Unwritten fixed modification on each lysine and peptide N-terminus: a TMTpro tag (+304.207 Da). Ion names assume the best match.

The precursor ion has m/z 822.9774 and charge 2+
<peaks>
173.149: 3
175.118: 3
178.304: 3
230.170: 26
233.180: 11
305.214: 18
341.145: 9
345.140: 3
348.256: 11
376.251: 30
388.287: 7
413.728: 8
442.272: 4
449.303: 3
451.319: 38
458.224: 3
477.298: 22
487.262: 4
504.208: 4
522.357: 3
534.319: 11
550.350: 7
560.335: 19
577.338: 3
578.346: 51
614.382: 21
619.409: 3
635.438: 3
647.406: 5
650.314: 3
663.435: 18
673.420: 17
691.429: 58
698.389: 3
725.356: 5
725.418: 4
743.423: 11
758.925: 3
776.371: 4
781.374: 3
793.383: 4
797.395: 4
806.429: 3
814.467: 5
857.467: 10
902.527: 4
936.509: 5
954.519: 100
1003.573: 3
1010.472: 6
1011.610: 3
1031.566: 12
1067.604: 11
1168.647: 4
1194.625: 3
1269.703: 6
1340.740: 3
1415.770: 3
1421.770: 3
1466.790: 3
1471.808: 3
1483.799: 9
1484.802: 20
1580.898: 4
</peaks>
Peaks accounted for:
- 451.319: y1
- 614.382: y2
- 743.423: y3
- 857.467: y4
- 954.519: y5
- 1067.604: y6
- 1168.647: y7
- 1269.703: y8
- 376.251: b1
- 477.298: b2
- 578.346: b3
- 691.429: b4
- 902.527: b6
- 1031.566: b7
- 1194.625: b8
- 725.418: y3-H2O
- 936.509: y5-H2O
- 560.335: b3-H2O
- 673.420: b4-H2O
- 348.256: a1
- 449.303: a2
- 550.350: a3
- 663.435: a4
- 1003.573: a7
- 814.467: precursor-NH3^2
- 341.145: internal PNE
- 504.208: internal PNEY
- 305.214: whole tag
Top hit: ATTLPNEYK (prob. 0.99)
PTMs: only the fixed ones
Monoisotopic mass: 1643.9380 Da
Intensity explained: 73%
Bonds covered: 8 of 8
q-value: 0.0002
Observed mass: 1643.940 Da
Order not shown by the fragments: none

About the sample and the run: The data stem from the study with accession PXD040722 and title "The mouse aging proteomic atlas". Organism: Mus musculus. Sample conditions: strain: C57BL/6J; genotype: wild type; mixed in run: ages 6, 15, 24 and 30 months. Protease used: trypsin. The experiment used Orbitrap Fusion Lumos as its mass spectrometer.